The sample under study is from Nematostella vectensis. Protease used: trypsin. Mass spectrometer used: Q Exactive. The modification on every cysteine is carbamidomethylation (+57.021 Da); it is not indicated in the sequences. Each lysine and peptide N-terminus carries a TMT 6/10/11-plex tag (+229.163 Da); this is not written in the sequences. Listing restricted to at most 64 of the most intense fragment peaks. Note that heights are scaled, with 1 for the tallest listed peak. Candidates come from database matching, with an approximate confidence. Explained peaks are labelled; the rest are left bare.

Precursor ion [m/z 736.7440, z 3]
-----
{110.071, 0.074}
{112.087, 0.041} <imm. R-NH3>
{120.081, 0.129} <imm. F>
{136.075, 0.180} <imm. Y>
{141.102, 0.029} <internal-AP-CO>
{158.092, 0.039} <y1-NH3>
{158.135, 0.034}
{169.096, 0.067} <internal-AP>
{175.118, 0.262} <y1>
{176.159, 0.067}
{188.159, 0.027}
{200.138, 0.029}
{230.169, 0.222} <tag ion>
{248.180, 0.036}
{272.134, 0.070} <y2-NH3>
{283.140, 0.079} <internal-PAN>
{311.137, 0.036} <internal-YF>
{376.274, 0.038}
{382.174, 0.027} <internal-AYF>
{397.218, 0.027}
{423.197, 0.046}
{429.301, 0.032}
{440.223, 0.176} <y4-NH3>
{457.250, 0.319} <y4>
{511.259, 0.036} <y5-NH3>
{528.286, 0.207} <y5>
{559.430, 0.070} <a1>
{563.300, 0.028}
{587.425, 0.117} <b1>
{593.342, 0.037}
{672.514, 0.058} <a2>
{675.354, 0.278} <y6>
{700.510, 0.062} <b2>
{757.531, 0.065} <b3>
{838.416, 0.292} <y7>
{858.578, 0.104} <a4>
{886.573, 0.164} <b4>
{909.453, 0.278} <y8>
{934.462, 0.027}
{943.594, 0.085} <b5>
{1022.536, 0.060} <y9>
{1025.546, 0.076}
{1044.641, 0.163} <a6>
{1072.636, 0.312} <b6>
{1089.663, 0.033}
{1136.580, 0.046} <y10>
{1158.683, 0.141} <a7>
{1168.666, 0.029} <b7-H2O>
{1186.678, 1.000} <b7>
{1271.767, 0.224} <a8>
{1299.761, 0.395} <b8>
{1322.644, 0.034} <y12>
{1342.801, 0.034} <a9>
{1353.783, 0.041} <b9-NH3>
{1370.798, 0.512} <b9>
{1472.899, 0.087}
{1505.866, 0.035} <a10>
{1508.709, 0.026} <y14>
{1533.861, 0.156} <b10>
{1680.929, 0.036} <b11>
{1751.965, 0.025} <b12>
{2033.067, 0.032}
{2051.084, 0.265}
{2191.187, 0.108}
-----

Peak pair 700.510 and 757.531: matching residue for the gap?
They sit 57.021 apart, and that matches glycine (G) (residue mass 57.021).

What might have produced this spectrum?
KLGEGENLAYFAPANR
Match confidence: very strong, 99%

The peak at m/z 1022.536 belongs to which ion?
That's y9 at m/z 1022.536, in other words the last 9 residues (LAYFAPANR), charge 1+.

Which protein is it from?
SCP domain-containing protein (NEMVEDRAFT_v1g79411, A7RF72), residues 55 to 70.

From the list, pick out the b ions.
b1, b2, b3, b4, b5, b6, b7, b8, b9, b10, b11 and b12.

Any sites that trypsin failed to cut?
1, after K1.